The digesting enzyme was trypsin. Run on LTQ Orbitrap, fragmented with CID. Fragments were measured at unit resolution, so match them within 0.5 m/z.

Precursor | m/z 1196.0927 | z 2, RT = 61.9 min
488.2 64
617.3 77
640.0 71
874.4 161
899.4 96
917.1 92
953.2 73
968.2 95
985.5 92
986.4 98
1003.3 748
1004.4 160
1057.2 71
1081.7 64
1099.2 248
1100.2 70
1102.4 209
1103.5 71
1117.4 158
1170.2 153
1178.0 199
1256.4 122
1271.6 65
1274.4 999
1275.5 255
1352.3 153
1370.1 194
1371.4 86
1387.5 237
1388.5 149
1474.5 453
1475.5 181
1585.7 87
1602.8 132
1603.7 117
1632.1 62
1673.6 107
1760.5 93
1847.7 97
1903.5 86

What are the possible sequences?
1. ISVDESSAQSIATVEDAAELIDK (prob. 0.99)

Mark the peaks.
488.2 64 y4
617.3 77 y5
640.0 71 ?
874.4 161 y8
899.4 96 b9-H2O
917.1 92 b9
953.2 73 ?
968.2 95 ?
985.5 92 ?
986.4 98 b10-H2O or y9-NH3
1003.3 748 y9
1004.4 160 ?
1057.2 71 ?
1081.7 64 ?
1099.2 248 b11-H2O
1100.2 70 ?
1102.4 209 y10
1103.5 71 y10 iso1
1117.4 158 b11
1170.2 153 b12-H2O
1178.0 199 ?
1256.4 122 y12-H2O
1271.6 65 b13-H2O
1274.4 999 y12
1275.5 255 y12 iso1
1352.3 153 ?
1370.1 194 ?
1371.4 86 ?
1387.5 237 y13
1388.5 149 ?
1474.5 453 y14
1475.5 181 y14 iso1
1585.7 87 y15-NH3
1602.8 132 y15
1603.7 117 y15 iso1
1632.1 62 ?
1673.6 107 y16
1760.5 93 y17
1847.7 97 y18
1903.5 86 b19

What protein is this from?
Acyl carrier protein (OsJ_30173, A3C125), residues 107 to 129; it is shared, with other genes numbering 1.

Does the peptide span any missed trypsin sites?
No.

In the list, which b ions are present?
b9, b11 and b19.

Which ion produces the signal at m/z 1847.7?
m/z 1847.7 corresponds to y18, i.e. the last 18 residues (SSAQSIATVEDAAELIDK), charge 1+.